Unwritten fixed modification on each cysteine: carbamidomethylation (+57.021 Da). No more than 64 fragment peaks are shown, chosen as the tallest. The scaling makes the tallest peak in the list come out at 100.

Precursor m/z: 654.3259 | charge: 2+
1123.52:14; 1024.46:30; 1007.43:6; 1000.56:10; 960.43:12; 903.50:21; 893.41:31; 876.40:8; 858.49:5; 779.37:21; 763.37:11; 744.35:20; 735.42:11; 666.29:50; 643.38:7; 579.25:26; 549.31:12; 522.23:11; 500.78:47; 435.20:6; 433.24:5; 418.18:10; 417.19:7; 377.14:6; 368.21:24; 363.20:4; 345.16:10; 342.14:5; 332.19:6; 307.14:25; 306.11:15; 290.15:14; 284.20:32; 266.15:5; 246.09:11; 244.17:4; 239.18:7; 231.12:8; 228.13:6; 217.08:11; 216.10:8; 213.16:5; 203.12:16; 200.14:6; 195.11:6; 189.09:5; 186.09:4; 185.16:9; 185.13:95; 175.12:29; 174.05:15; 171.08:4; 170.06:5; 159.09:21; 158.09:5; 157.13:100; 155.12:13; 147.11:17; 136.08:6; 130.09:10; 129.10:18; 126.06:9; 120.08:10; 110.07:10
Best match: AIVMNLSGSQCK
Estimated probability: 0.99
PTMs: only the fixed ones
Bonds covered: 10 of 11
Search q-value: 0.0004
Neutral mass: 1306.637 Da
Residues whose order the peaks leave open: A1-I2
Matched peaks:
mz,ion
129.10,y1-H2O
130.09,y1-NH3
147.11,y1
157.13,a2
185.13,b2
185.16,int IV-CO
200.14,int NL-CO
203.12,int VM-CO
213.16,int IV
216.10,int SQ
228.13,int NL
231.12,int VM
246.09,int MN
284.20,b3
307.14,y2
345.16,int VMN
417.19,y3-H2O
418.18,y3-NH3
435.20,y3
522.23,y4
579.25,y5
666.29,y6
779.37,y7
893.41,y8
1007.43,y9-NH3
1024.46,y9
1123.52,y10

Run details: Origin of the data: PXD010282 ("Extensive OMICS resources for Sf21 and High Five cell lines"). The study covers Spodoptera frugiperda and Trichoplusia ni. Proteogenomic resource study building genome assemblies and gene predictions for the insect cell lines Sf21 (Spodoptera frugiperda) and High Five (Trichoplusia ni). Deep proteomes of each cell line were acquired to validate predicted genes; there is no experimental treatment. Sample details: strain: Sf21; material: cells; extract: tryptic peptides, high pH reversed-phase prefractionated; method: MaxQuant Andromeda peak list, HCD FTMS. The sample was digested using trypsin. Fragment peaks have been charge-reduced to 1+ wherever their charge could be determined.